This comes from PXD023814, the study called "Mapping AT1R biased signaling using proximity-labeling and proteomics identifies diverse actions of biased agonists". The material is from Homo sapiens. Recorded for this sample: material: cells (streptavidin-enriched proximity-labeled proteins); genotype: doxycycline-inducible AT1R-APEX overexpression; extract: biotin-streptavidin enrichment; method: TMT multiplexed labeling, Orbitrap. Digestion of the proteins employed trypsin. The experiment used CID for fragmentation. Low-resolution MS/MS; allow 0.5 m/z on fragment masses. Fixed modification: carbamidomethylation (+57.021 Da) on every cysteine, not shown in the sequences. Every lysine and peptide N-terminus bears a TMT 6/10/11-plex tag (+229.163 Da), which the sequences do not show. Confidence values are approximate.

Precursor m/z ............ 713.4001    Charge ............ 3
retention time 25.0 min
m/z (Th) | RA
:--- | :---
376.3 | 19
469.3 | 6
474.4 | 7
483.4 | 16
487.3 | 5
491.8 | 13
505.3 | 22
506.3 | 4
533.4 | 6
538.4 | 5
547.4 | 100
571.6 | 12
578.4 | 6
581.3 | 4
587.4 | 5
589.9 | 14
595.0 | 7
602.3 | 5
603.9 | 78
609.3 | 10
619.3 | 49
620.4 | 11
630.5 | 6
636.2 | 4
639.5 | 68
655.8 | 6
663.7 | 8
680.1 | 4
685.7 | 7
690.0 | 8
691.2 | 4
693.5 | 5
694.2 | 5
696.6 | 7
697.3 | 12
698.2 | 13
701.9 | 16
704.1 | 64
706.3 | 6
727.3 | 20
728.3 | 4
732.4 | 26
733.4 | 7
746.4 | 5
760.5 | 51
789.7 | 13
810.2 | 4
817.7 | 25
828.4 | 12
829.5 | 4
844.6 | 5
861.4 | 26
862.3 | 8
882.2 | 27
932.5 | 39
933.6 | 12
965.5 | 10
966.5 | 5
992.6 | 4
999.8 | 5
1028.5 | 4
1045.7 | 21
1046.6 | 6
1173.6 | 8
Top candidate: PAVTETHQLAELNEK
Assignment confidence: high
Molecular formula: C88[13C]8H158N22[15N]2O30; Calculated monoisotopic mass: 2137.1785 Da; Error: -0.0 ppm; Intensity explained: 79%; Bond coverage: 10 of 14; Measured neutral mass: 2137.178 Da
Peak labels:
  547.4 b8^2
  603.9 b9^2
  639.5 b10^2
  704.1 b11^2
  760.5 b12^2
  619.3 y3
  932.5 y6
  882.2 b14^2
  861.4 y5
  732.4 y4
  817.7 b13^2
  505.3 y2
  1045.7 y7
  727.3 b5
  376.3 y1
  483.4 b7^2
  828.4 b6
  697.3 y10-H2O^2
  933.6 y6 M+1
  620.4 y3 M+1
  965.5 b7
  862.3 y5 M+1
  1173.6 y8
  733.4 y4 M+1
  469.3 a3
  1046.6 y7 M+1
  655.8 y9^2
  706.3 y10^2
  487.3 y2-H2O
  966.5 b7 M+1
  587.4 y8^2
  602.3 y3-NH3
  506.3 y2 M+1
  829.5 b6 M+1
  728.3 b5 M+1